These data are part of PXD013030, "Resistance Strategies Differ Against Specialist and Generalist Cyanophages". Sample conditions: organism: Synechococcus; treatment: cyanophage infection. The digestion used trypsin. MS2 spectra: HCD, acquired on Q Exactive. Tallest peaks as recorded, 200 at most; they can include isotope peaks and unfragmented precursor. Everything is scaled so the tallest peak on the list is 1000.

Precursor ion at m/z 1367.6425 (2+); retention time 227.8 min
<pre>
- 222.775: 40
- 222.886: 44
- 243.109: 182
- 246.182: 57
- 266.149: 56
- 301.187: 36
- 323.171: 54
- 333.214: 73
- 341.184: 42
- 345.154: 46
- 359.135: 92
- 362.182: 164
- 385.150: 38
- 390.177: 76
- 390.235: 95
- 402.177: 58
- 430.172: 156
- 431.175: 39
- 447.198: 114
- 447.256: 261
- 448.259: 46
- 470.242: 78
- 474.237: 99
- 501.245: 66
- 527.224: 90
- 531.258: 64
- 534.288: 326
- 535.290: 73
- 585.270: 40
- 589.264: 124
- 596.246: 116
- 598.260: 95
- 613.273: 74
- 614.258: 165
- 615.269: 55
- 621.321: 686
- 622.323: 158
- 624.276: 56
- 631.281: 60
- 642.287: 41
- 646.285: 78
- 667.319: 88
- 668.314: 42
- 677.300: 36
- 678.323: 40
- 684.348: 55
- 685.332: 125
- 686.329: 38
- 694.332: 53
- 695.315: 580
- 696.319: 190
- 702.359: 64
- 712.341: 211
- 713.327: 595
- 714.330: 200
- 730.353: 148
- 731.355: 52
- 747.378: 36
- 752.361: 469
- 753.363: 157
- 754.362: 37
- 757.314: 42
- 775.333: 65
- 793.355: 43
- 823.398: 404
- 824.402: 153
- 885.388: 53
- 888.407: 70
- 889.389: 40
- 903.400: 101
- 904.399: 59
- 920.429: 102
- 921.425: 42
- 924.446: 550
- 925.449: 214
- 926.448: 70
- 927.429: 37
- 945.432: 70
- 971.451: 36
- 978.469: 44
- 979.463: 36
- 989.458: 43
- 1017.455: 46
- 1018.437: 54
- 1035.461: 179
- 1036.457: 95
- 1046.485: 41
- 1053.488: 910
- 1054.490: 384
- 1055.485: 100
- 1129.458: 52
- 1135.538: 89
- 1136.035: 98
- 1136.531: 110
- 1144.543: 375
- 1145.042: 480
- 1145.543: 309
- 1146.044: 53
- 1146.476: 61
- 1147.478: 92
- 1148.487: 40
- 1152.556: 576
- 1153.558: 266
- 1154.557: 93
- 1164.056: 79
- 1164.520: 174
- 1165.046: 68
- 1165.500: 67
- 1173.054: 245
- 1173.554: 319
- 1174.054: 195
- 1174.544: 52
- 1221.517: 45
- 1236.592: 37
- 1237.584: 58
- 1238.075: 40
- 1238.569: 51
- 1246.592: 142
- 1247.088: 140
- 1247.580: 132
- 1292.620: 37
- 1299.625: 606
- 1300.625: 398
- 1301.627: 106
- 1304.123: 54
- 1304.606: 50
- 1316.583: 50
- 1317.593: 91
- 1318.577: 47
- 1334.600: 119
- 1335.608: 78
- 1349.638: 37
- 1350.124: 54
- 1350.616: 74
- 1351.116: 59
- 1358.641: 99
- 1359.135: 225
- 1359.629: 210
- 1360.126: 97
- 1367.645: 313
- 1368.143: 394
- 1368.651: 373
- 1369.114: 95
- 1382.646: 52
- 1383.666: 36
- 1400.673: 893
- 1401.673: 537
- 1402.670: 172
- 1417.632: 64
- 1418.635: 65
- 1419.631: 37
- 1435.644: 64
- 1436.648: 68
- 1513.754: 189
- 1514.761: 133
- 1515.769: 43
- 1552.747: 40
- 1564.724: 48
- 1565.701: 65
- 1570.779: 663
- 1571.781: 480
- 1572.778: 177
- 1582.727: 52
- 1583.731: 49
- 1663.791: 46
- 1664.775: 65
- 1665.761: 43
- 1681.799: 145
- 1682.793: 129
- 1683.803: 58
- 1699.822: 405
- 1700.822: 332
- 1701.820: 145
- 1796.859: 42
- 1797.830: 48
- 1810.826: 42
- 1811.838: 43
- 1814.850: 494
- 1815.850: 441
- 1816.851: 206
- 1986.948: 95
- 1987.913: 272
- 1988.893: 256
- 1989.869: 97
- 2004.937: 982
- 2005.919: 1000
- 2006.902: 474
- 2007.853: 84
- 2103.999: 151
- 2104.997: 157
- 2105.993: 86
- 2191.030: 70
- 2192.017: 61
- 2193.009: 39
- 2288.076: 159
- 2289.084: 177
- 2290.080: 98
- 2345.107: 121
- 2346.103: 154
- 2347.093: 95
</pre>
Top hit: AGNFGPSVW(kyn)DEGLTFVETAMSSGGSVK
Estimated confidence: highly likely
PTMs: oxidation to kynurenine on W9; Elemental formula: C119H180N30O42S; Calculated mass: 2733.2592 Da; Neutral mass: 2733.270 Da; Stretches of unproven order: A1-N3, V26-K27
Annotated peaks: 246.182 = y2 +VK, 333.214 = y3 +S, 390.235 = y4 +G, 447.256 = y5 +G, 534.288 = y6 +S, 621.321 = y7 +S, 752.361 = y8 +M, 823.398 = y9 +A, 924.446 = y10 +T, 1053.488 = y11 +E, 1152.556 = y12 +V, 1299.625 = y13 +F, 1400.673 = y14 +T, 1513.754 = y15 +L, 1570.779 = y16 +G, 1699.822 = y17 +E, 1814.850 = y18 +D, 2004.937 = y19 +W(kyn), 2103.999 = y20 +V, 2191.030 = y21 +S, 2288.076 = y22 +P, 1144.543 = y22^2, 2345.107 = y23 +G, 1173.054 = y23^2, 1246.592 = y24^2 +F, 243.109 = b3 +AGN, 390.177 = b4 +F, 447.198 = b5 +G, 631.281 = b7 +PS, 730.353 = b8 +V, 920.429 = b9 +W(kyn), 1035.461 = b10 +D, 1221.517 = b12 +EG, 1334.600 = b13 +L, 1435.644 = b14 +T, 1582.727 = b15 +F, 1681.799 = b16 +V, 1810.826 = b17 +E, 1135.538 = y12-17, 1797.830 = y18-17, 1987.913 = y19-17, 1164.056 = y23-18^2, 1237.584 = y24-18^2, 430.172 = b5-17, 527.224 = b6-17, 613.273 = b7-18, 614.258 = b7-17, 712.341 = b8-18, 713.327 = b8-17, 903.400 = b9-17, 1146.476 = b11-18, 1147.478 = b11-17, 1316.583 = b13-18, 1417.632 = b14-18, 1418.635 = b14-17, 1565.701 = b15-17, 362.182 = a4, 702.359 = a8, 1358.641 = prec-18^2, 1359.135 = prec-17^2, 1367.645 = prec^2, 341.184 = int. GPSV, 474.237 = int. PSVW(kyn), 589.264 = int. PSVW(kyn)D, 431.175 = b5-17 isotope, 448.259 = y5 isotope, 535.290 = y6 isotope, 622.323 = y7 isotope, 714.330 = b8-17 isotope, 731.355 = b8 isotope, 753.363 = y8 isotope, 754.362 = y8 2nd isotope, 824.402 = y9 isotope, 904.399 = b9-17 isotope, 921.425 = b9 isotope, 925.449 = y10 isotope, 926.448 = y10 2nd isotope, 1036.457 = b10 isotope, 1054.490 = y11 isotope, 1055.485 = y11 2nd isotope, 1145.042 = y22^2 isotope, 1145.543 = y22^2 2nd isotope, 1146.044 = y22^2 3rd isotope, 1148.487 = b11-17 isotope, 1153.558 = y12 isotope, 1154.557 = y12 2nd isotope, 1173.554 = y23^2 isotope, 1174.054 = y23^2 2nd isotope, 1247.088 = y24^2 isotope, 1247.580 = y24^2 2nd isotope, 1300.625 = y13 isotope, 1301.627 = y13 2nd isotope, 1335.608 = b13 isotope, 1359.629 = prec-17^2 isotope, 1360.126 = prec-17^2 2nd isotope, 1368.143 = prec^2 isotope, 1368.651 = prec^2 2nd isotope, 1401.673 = y14 isotope, 1402.670 = y14 2nd isotope, 1419.631 = b14-17 isotope, 1436.648 = b14 isotope, 1514.761 = y15 isotope, 1515.769 = y15 2nd isotope, 1571.781 = y16 isotope, 1572.778 = y16 2nd isotope, 1583.731 = b15 isotope, 1682.793 = b16 isotope, 1683.803 = b16 2nd isotope, 1700.822 = y17 isotope, 1701.820 = y17 2nd isotope, 1811.838 = b17 isotope, 1815.850 = y18 isotope, 1816.851 = y18 2nd isotope, 2104.997 = y20 isotope, 2105.993 = y20 2nd isotope, 2192.017 = y21 isotope, 2193.009 = y21 2nd isotope, 2289.084 = y22 isotope, 2290.080 = y22 2nd isotope, 2346.103 = y23 isotope, 2347.093 = y23 2nd isotope